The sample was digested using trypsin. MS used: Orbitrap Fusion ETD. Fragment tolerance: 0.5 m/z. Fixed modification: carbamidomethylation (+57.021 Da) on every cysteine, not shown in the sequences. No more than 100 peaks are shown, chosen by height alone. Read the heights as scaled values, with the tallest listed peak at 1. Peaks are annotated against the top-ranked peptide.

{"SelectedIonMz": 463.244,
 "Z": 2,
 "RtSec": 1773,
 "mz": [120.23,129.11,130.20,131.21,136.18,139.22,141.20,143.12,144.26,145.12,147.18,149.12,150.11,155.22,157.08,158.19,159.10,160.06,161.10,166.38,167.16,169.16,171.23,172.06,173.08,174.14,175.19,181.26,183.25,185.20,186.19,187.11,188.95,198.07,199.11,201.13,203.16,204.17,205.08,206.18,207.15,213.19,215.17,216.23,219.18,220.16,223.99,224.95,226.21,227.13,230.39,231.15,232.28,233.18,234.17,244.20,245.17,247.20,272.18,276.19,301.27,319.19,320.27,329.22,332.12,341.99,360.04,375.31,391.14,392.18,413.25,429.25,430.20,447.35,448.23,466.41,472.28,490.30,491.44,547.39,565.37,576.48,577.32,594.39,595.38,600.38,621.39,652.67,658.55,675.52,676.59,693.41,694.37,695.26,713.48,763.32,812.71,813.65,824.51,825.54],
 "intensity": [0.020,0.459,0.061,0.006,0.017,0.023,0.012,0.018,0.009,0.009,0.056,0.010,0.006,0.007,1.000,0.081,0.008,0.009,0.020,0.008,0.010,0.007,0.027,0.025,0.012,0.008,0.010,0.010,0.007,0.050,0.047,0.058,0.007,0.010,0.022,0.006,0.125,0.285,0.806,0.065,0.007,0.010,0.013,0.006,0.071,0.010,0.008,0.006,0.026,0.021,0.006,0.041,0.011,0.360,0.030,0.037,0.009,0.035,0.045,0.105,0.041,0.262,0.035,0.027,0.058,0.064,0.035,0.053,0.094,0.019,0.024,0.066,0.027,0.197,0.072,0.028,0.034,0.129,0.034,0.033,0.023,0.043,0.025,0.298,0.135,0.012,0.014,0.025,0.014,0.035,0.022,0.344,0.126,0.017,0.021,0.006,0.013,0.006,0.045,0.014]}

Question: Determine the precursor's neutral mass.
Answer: Evaluating 2 × (m/z − 1.00728) gives 924.473 Da.

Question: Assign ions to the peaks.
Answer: y1 +K at 147.18, y2 +G at 204.17, y3 +D at 319.19, y4 +K at 447.35, y5 +F at 594.39, y6 +V at 693.41, y7 +M at 824.51, b2 +TM at 233.18, b3 +V at 332.12, y1-H2O at 129.11, y2-NH3 at 187.11, y3-H2O at 301.27, y4-H2O at 429.25, y6-H2O at 675.52, a2 at 205.08, immonium F at 120.23, y4 M+1 at 448.23, y5 M+1 at 595.38, y6 M+1 at 694.37, y7 M+1 at 825.54

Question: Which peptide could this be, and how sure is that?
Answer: TMVFKDGK
Probability correct: 99%

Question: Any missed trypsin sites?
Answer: missed=1; after K5.